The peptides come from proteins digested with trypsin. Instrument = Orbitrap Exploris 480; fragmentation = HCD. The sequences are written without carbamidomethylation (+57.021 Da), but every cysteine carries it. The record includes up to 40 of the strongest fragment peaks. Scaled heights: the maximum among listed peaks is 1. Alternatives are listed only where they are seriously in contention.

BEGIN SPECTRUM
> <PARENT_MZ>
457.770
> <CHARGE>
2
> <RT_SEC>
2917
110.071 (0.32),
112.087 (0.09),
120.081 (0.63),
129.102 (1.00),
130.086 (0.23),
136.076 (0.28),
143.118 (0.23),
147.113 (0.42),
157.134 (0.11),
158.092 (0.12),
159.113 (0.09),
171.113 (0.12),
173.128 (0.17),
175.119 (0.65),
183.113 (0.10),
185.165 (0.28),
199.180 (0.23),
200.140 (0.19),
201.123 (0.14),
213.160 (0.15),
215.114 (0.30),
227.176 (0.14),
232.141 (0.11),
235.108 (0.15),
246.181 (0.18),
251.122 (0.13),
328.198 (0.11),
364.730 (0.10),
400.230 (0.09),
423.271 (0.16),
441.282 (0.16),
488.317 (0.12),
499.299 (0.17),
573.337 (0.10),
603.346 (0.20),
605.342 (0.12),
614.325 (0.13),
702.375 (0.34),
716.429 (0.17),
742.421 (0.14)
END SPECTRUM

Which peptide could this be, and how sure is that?
IVEEVIGR
Probability correct: 0.98
Other contenders: none in contention

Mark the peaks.
imm R-NH3 112.087
y1-NH3 158.092
y1 175.119
a2 185.165
b2 213.160
y2-NH3 215.114
y2 232.141
y3-NH3 328.198
y5 573.337
y6 702.375

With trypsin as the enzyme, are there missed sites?
No missed cleavages.

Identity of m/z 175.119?
Ion: y1. m/z: 175.119. Corresponds to the last residue (R), charge 1+.